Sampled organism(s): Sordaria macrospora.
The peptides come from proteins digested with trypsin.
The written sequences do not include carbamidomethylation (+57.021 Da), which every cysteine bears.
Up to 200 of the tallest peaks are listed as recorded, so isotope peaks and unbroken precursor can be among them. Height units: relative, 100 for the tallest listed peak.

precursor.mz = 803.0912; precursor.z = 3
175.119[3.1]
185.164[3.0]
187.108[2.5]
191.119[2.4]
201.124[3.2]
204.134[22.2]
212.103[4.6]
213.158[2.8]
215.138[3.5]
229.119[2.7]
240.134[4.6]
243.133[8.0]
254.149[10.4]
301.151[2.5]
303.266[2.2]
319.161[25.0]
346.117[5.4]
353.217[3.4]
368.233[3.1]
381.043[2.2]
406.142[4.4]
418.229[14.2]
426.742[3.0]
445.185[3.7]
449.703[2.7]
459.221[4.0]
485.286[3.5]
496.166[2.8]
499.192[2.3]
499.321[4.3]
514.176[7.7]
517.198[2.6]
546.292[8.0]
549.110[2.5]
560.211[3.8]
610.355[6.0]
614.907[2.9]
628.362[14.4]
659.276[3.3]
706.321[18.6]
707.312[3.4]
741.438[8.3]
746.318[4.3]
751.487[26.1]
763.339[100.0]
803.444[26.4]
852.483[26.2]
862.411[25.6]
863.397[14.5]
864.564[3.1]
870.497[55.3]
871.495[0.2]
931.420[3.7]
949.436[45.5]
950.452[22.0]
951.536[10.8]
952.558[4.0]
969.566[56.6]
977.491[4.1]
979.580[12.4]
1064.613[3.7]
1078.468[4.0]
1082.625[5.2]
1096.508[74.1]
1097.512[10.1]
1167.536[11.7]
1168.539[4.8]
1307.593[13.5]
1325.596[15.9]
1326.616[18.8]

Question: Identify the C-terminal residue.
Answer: Lysine, written K.

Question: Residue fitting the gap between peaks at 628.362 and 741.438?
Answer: Delta = 113.076; match: leucine or isoleucine (L/I) (residue mass 113.084).

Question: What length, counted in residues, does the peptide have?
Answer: Number of residues: 23.

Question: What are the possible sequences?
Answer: ELKGTVLEVLGTAFSVGCQVDGK (confidence 99%)

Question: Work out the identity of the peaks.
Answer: 204.13 [y2 +GK]; 319.16 [y3 +D]; 418.23 [y4 +V]; 546.29 [y5 +Q]; 706.32 [y6 +C]; 763.34 [y7 +G]; 862.41 [y8 +V]; 949.44 [y9 +S]; 1096.51 [y10 +F]; 1167.54 [y11 +A]; 1325.60 [y13 +GT]; 243.13 [b2 +EL]; 628.36 [b6]; 741.44 [b7 +L]; 870.50 [b8 +E]; 969.57 [b9 +V]; 485.29 [b9²⁺]; 1082.63 [b10 +L]; 187.11 [y2-NH3]; 301.15 [y3-H2O]; 746.32 [y7-NH3]; 931.42 [y9-H2O]; 1307.59 [y13-H2O]; 353.22 [b3-H2O]; 610.36 [b6-H2O]; 852.48 [b8-H2O]; 426.74 [b8-H2O²⁺]; 951.54 [b9-H2O]; 1064.61 [b10-H2O]; 215.14 [a2]; 185.16 [internal VL-CO]; 201.12 [internal TV]; 213.16 [internal VL]; 229.12 [internal EV]; 346.12 [internal GCQ]; 445.19 [internal VGCQ]; 871.50 [b8 M+1]; 1097.51 [y10 M+1]; 1168.54 [y11 M+1]

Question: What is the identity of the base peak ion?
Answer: The signal at m/z 763.339 is annotated y7: the last 7 residues (GCQVDGK), charge 1+.

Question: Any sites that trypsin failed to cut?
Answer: The number of missed sites is 1: after K3.

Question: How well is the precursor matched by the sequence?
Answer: With a calculated m/z of 803.0894, the error comes to +2.2 ppm.